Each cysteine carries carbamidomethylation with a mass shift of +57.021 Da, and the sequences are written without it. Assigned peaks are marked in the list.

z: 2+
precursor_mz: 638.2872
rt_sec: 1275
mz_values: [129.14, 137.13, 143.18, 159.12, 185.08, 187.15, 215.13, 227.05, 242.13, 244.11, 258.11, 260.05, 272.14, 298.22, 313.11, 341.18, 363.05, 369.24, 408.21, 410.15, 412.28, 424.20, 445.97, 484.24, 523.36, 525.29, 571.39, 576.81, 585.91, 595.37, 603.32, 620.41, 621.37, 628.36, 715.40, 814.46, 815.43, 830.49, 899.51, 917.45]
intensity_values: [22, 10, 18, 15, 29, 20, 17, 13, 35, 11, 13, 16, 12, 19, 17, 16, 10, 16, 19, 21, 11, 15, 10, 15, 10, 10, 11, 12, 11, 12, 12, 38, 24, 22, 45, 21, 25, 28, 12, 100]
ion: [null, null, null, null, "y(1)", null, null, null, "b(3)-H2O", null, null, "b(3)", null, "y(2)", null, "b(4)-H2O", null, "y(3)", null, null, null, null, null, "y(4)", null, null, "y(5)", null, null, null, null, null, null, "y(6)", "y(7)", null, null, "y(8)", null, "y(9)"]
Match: GDSVSDSGSDALR[Label:13C(6)15N(4)]
Conf.: 99%
Also possible: nothing close
Mods: a heavy SILAC label on R13 | Theoretical neutral mass: 1274.5614 Da | Bond coverage: 10 of 12 | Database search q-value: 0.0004 | From protein: Programmed cell death protein 4 (PDCD4, Q53EL6) | Species: Homo sapiens | Observed mass: 1274.560 Da | Order not shown by the fragments: G1-S3

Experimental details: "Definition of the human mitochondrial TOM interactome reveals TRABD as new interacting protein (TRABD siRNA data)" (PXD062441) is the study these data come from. organism=Homo sapiens. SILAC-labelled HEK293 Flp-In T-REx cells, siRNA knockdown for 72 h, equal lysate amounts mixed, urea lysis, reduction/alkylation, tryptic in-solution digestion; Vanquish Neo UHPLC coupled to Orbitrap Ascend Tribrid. Sample conditions: strain: HEK293 Flp-In T-REx; material: whole cell lysate; medium: SILAC DMEM high glucose with 10% dialyzed FBS; time: 72 h after siRNA transfection; silac mix: TRABD siRNA versus non-targeting siRNA. The peptides result from digestion with trypsin. The peptide ions were fragmented by HCD; the mass spectrometer was Orbitrap Ascend. MS2 resolution: low (0.5 m/z tolerance).